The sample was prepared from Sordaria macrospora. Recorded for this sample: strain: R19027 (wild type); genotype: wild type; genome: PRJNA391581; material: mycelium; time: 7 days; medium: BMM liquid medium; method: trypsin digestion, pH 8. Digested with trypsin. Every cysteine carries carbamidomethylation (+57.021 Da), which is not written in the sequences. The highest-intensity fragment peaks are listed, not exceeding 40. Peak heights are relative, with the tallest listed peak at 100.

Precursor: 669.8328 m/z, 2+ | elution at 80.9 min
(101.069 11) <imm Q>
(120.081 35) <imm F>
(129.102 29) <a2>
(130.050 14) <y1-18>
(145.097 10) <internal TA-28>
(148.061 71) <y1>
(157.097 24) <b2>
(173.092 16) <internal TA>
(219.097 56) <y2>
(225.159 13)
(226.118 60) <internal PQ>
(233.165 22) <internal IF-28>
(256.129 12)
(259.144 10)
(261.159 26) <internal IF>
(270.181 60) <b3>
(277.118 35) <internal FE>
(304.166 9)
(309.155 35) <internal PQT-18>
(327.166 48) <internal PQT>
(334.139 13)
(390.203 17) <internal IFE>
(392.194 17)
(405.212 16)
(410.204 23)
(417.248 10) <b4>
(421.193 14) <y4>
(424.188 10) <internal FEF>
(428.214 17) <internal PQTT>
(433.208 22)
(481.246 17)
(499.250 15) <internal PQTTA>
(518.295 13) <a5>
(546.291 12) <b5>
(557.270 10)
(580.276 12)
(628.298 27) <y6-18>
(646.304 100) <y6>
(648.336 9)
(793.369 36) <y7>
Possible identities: {"GVIFEFPQTTAE": 0.99}
Mods: none
Elemental formula: C62H91N13O20
Backbone bonds with an ion: 8 of 11
Organism: Sordaria macrospora
Observed mass: 1337.651 Da
Termini: one end was not made by the enzyme
Order not fixed by the main ion series: G1-V2, P7-Q8